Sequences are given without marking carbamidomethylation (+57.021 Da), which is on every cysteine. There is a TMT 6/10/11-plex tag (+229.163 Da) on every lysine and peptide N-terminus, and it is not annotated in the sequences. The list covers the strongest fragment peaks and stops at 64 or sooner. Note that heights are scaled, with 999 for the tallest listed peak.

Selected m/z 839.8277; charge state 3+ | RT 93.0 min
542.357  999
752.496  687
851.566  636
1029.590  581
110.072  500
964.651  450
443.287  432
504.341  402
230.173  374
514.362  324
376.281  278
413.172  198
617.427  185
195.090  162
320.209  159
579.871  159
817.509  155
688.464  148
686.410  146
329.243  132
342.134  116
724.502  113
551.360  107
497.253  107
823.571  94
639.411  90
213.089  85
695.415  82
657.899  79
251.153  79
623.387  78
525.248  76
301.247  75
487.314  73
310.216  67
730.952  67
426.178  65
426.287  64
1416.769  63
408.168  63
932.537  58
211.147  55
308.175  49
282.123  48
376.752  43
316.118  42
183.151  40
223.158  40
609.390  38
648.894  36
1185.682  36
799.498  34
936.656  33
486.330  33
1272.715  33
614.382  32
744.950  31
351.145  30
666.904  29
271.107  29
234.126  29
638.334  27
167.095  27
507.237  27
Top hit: VNVPIVLHGSSGVPDEAIQK (confidence 99%)
Modified residues: only the fixed ones | Chemical formula: C107[13C]8H191N27[15N]2O33 | Calculated mass: 2516.4368 Da | Bonds covered: 19 of 19 | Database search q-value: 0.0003 | Protein's organism: Desulfitobacterium hafniense
Explained peaks:
376.281 → y1+
504.341 → y2+
617.427 → y3+
688.464 → y4+
817.509 → y5+
932.537 → y6+
1029.590 → y7+
1185.682 → y9+
1272.715 → y10+
1416.769 → y12+
329.243 → b1+
443.287 → b2+
542.357 → b3+
639.411 → b4+
752.496 → b5+
851.566 → b6+
964.651 → b7+
551.360 → b8++
579.871 → b9++
623.387 → b10++
666.904 → b11++
695.415 → b12++
744.950 → b13++
486.330 → y2-H2O+
487.314 → y2-NH3+
799.498 → y5-H2O+
614.382 → b10-H2O++
657.899 → b11-H2O++
686.410 → b12-H2O++
301.247 → a1+
514.362 → a3+
724.502 → a5+
823.571 → a6+
936.656 → a7+
167.095 → internal HG-CO
183.151 → internal PI-CO
195.090 → internal HG
211.147 → internal PI
213.089 → internal PD
223.158 → internal LH-CO
251.153 → internal LH
282.123 → internal HGS
308.175 → internal LHG
310.216 → internal VPI
316.118 → internal DEA
342.134 → internal PDE
413.172 → internal PDEA
110.072 → imm(H)
230.173 → cleaved tag

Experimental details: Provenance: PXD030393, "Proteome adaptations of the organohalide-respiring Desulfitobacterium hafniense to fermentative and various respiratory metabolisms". Sample from Desulfitobacterium hafniense DCB-2. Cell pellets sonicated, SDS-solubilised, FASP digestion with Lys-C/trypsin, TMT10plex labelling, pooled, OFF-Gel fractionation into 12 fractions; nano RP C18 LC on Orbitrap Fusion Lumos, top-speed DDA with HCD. Sample details: strain: DCB-2; material: cells; extract: OFF-Gel peptide fraction; fraction: 05. Protease used: trypsin. How were the spectra acquired? On Orbitrap Fusion Lumos, using HCD.